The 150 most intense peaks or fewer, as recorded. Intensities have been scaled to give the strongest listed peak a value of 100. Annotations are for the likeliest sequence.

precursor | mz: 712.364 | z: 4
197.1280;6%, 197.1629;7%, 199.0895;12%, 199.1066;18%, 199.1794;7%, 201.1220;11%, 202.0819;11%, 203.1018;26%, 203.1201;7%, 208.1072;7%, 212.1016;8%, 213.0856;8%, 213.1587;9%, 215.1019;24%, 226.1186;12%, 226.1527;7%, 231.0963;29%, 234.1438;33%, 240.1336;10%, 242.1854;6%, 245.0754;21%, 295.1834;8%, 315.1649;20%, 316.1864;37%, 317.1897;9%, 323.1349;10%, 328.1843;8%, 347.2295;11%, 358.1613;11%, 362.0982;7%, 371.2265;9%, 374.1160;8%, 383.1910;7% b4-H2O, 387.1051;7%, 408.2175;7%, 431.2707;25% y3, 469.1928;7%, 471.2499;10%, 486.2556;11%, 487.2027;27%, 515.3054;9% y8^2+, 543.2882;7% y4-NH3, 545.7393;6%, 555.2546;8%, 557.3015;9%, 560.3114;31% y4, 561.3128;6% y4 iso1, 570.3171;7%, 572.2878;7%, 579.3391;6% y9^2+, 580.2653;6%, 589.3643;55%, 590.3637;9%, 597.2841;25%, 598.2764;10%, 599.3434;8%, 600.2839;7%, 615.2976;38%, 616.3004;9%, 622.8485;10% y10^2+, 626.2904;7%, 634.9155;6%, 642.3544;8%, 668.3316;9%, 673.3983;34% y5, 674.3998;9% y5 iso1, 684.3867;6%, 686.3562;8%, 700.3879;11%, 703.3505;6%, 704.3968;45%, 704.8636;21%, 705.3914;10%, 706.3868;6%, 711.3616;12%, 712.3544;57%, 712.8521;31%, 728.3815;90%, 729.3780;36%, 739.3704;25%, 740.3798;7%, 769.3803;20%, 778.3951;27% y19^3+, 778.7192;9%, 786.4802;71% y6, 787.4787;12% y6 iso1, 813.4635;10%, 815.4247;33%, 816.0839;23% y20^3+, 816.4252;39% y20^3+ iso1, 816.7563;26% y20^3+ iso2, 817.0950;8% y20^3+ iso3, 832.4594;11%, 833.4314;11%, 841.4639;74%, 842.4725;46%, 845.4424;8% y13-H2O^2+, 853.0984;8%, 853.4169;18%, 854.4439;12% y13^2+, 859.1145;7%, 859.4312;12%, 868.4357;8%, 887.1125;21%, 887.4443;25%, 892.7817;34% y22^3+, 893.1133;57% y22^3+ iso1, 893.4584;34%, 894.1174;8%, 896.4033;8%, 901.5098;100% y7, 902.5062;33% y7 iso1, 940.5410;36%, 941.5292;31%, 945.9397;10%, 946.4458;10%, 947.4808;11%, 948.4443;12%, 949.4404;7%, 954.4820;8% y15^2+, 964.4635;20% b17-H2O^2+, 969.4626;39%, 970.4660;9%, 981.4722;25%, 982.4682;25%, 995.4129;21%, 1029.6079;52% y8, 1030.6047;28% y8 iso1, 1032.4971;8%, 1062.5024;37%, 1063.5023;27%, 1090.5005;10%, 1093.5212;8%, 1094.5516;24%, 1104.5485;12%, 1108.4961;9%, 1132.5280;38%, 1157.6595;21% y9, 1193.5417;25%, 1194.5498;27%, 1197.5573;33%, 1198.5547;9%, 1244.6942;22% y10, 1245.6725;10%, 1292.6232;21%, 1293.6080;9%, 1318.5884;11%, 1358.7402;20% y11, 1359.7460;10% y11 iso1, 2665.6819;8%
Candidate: AVTELGRPDAEYWNSQKDLLEQKR
ID confidence: 0.99
Could also be: none found
Mods: none; Calculated monoisotopic mass: 2845.4359 Da; Intensity explained: 28%; Measured neutral mass: 2845.427 Da; Order not fixed by the main ion series: A1-V2, T3-E4, G6-D9, A10-E11, Y12-W13, Q22-R24

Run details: Organism: Homo sapiens. Sample conditions: material: colon mucosa biopsy; clinical group: rheumatoid arthritis, gastrointestinal healthy; method: label-free LC-MS/MS, Q Exactive Plus, positive DDA. These are HCD spectra.